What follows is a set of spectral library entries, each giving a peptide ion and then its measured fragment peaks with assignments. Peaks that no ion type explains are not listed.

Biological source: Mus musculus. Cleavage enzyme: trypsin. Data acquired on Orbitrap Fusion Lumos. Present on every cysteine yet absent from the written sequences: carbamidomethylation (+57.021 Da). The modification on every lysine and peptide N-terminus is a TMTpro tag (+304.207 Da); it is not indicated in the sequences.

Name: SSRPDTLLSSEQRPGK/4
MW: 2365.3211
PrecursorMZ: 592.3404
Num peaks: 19
112.088 16 imm. R-NH3
303.202 22 y3++
305.216 32 whole tag
318.195 24 b3++
424.236 100 b5++
433.748 28 y13++++
445.283 44 y5++
451.329 46 y1
587.983 15 b13+++
588.331 21 y8-NH3++
596.841 33 y8++
605.396 82 y3
618.355 35 b3-NH3
653.381 29 y9++
665.880 17 b10-H2O++
739.398 33 b11++
760.447 36 y11++
830.434 13 b5-NH3
866.487 26 y13++
Confidence: 99%

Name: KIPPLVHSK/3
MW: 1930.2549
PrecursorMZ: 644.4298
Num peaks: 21
110.072 100 imm. H
305.216 90 whole tag
308.199 16 internal-IPP
338.211 24 y3++
369.264 72 b1++
407.266 18 internal-PPLV
425.807 90 b2++
451.323 87 y1
474.337 20 b3++
538.354 97 y2
541.344 21 y7++
544.324 18 internal-PPLVH
579.398 40 b5++
628.936 16 b6++
657.401 14 y3-H2O
675.415 91 y3
737.518 97 b1
774.486 30 y4
850.608 61 b2
984.621 25 y6
1081.680 63 y7
Confidence: 99%